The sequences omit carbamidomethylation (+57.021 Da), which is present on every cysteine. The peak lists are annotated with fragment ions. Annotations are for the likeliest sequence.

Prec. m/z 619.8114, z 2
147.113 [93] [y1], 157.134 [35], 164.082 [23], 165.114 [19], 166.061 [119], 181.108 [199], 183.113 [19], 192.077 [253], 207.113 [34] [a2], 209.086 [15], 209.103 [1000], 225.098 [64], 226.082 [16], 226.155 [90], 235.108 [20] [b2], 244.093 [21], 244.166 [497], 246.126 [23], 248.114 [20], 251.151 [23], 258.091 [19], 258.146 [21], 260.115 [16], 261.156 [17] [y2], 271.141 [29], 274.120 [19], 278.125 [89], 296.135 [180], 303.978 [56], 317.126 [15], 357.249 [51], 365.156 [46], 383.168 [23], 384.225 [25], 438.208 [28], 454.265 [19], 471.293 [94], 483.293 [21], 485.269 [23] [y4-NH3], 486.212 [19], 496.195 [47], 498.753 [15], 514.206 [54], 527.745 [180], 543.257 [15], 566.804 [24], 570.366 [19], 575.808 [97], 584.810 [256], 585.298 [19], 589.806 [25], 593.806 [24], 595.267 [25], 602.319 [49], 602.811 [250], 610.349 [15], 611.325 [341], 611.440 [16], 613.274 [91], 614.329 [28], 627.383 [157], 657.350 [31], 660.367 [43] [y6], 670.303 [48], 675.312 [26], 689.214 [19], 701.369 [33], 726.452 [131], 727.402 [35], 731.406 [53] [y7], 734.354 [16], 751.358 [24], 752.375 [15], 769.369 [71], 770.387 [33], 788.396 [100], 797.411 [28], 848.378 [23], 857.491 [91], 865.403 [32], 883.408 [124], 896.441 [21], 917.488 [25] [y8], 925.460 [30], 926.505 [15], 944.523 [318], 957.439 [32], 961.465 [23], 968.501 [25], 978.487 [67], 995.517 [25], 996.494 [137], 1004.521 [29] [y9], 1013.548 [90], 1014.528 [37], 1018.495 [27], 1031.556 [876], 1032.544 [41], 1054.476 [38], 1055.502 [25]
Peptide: YASWAASQINK, probability 90%
Mods: none
Formula: C56H83N15O17
Precursor error: -0.7 ppm
Explained intensity: 4%
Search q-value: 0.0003
Protein match: ER membrane protein complex subunit 2 (EMC2, Q5E993)
Position in protein: 256-266
Species: Bos taurus
Likely also present: AHSSMVGVNLPK (2+, m/z 620.33): 209.10 = b2, 244.17 = y2, 296.14 = b3, 357.25 = y3, 383.17 = b4, 471.29 = y4, 514.21 = b5, 570.37 = y5, 613.27 = b6, 627.38 = y6, 670.30 = b7, 726.45 = y7, 769.37 = b8, 857.49 = y8, 883.41 = b9, 944.52 = y9, 996.49 = b10, 1031.56 = y10

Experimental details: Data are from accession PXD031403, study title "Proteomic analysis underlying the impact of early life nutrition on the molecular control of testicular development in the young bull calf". Source species: Bos taurus. Experimental condition: material: testes parenchyma. Digestion enzyme: trypsin. Peptides were fragmented with HCD and the spectra were recorded on Q Exactive.